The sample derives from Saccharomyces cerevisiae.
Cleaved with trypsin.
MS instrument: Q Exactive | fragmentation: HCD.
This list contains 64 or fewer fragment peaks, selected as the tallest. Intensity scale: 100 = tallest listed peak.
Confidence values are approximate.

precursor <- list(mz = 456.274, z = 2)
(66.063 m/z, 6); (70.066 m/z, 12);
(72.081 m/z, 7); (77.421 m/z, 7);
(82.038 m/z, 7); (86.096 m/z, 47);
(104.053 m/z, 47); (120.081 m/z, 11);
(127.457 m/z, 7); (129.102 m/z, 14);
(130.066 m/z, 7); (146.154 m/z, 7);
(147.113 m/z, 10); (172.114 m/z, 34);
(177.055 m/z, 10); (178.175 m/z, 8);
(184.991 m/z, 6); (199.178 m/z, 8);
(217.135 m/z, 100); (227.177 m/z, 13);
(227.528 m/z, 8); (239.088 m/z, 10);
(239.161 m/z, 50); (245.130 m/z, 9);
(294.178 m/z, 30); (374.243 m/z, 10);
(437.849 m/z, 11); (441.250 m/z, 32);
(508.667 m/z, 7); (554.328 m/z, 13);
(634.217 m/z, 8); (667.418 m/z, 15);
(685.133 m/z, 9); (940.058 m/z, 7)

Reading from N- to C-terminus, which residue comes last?
It is lysine (K).

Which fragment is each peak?
ion	m/z
y1 +K	147.113
y2 +F	294.178
y3 +F	441.250
y4 +L	554.328
y5 +L	667.418
b2 +ML	245.130
y1-H2O	129.102
a2	217.135
int(LLF)	374.243
L/I immonium	86.096
M immonium	104.053
F immonium	120.081

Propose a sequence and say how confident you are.
MLLLFFK [0.99]

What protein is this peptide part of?
Defective in cullin neddylation protein 1 (DCN1, Q12395), residues 230 to 236.